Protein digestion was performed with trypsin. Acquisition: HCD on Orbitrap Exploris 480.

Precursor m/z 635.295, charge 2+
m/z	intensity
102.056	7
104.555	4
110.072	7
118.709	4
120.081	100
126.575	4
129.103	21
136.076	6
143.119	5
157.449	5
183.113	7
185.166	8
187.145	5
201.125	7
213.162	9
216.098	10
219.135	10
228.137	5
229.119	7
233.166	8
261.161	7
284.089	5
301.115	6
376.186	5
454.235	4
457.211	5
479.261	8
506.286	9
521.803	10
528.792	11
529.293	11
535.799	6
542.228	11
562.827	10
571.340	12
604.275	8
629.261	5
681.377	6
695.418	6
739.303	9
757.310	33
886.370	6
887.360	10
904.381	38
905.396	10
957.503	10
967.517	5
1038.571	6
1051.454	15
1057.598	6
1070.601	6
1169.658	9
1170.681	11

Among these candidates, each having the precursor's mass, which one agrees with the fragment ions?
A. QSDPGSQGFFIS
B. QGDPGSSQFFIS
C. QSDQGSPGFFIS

Final answer: B, QGDPGSSQFFIS. Matched b and y ions stand at 5 for A, 7 for B and 5 for C.

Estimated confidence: almost certain
Identified fragments:
ion	m/z
F immonium	120.081
y2-H2O	201.125
int. SQ	216.098
y2	219.135
int. FI-CO	233.166
int. FI	261.161
b3-NH3	284.089
b3	301.115
b6	542.228
int. PGSSQF	604.275
b7	629.261
b8-H2O	739.303
b8	757.310
b9-H2O	886.370
b9-NH3	887.360
b9	904.381
b10	1051.454